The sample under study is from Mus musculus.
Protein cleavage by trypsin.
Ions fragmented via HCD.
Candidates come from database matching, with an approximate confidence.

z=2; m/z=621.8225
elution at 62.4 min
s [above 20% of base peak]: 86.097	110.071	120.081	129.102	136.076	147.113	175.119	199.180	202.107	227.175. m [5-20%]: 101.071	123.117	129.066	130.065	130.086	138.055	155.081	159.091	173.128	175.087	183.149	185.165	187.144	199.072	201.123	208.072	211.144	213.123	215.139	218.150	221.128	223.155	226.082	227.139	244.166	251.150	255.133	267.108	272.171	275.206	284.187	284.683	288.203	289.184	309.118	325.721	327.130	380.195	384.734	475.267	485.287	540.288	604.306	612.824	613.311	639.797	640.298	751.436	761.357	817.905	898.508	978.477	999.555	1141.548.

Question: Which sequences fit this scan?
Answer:
1) (ac)-NSTFSELFKK - 99%

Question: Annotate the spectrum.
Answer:
| m/z | ion |
|---|---|
| 86.097 | Imm-L/I |
| 120.081 | Imm-F |
| 129.066 | a(1) |
| 129.102 | y(1)-H2O |
| 130.086 | y(1)-NH3 |
| 147.113 | y(1) |
| 226.082 | b(2)-H2O |
| 275.206 | y(2) |
| 327.130 | b(3)-H2O |
| 612.824 | p-H2O^2 |
| 613.311 | p-NH3^2 |
| 751.436 | y(6) |
| 898.508 | y(7) |
| 999.555 | y(8) |

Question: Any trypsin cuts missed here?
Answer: 1 found, after K9.